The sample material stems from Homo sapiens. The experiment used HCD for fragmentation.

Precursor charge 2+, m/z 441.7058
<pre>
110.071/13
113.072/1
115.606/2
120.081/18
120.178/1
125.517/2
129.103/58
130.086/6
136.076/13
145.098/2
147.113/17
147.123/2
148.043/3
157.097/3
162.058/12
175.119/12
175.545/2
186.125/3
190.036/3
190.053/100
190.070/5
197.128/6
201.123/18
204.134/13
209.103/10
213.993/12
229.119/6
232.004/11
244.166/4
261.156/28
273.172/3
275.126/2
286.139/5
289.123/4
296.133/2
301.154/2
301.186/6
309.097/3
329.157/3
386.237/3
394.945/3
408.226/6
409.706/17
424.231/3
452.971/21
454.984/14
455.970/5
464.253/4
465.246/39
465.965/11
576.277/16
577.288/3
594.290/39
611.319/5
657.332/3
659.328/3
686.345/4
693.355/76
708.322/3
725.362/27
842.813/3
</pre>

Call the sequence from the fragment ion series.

Neutral precursor mass: 881.397 Da, from m/z 441.7058 at charge 2+.

y series read C-terminus first; origin at water plus a proton (19.018):
y1 147.113: +128.095 = K
y2 204.134: +57.021 = G
y3 261.156: +57.022 = G
y4 408.226: +147.070 = F
y5 465.246: +57.020 = G
y6 594.290: +129.044 = E
y7 693.355: +99.065 = V
From the final y ion to the full peptide (MH+): 189.05 = M(+15.99) with the terminal +42.01

From the N-terminus, the b series, with one proton (1.007) as its origin:
b1 190.053: +189.046 = M(+15.99) with the terminal +42.01
b2 289.123: +99.070 = V

So the match is [+42.0106]-M[+15.9949]VEGFGGK, and its mass works out to 881.395 Da.

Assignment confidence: high, 99%
Peak identities:
F immonium	120.08
y1-H2O+	129.10
y1-NH3+	130.09
y1+	147.11
a1+	162.06
y2-H2O+	186.13
b1+	190.05
VE-CO internal	201.12
y2+	204.13
VE internal	229.12
y3+	261.16
VEG internal	286.14
b2+	289.12
y4+	408.23
prec-CH4SO++	409.71
y5+	465.25
y6-H2O+	576.28
y6+	594.29
y7+	693.36